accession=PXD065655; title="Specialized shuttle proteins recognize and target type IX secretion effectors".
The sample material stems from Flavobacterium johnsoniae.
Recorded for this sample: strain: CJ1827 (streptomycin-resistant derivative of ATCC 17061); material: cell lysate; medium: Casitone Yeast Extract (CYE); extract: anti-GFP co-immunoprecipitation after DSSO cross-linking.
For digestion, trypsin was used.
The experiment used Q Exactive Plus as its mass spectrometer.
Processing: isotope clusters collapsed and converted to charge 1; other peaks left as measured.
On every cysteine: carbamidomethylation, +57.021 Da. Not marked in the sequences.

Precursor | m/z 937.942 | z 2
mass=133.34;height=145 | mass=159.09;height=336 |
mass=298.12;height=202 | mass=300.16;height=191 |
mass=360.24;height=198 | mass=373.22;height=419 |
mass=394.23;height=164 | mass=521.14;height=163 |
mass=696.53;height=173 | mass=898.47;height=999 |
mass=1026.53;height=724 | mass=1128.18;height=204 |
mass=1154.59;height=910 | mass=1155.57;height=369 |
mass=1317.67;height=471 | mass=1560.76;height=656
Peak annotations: 373.22 -> y3+ +PTR, 898.47 -> y9+, 1026.53 -> y11+ +GA, 1154.59 -> y13+ +GA, 1317.67 -> y14+ +Y, 1560.76 -> y16+ +DQ, 298.12 -> b2-NH3+, 159.09 -> Imm-W
Rank 1: WQDQYGAGAPNASGVPTR (prob. 90%)
Modifications: none | Elemental formula: C81H119N25O27 | Calculated monoisotopic mass: 1873.8707 Da | Backbone bonds with an ion: 6 of 17 | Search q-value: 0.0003 | Neutral mass: 1873.869 Da | Order taken from the database: W1-Q2, D3-Q4, G6-A7, G8-A9, P10-V15, P16-R18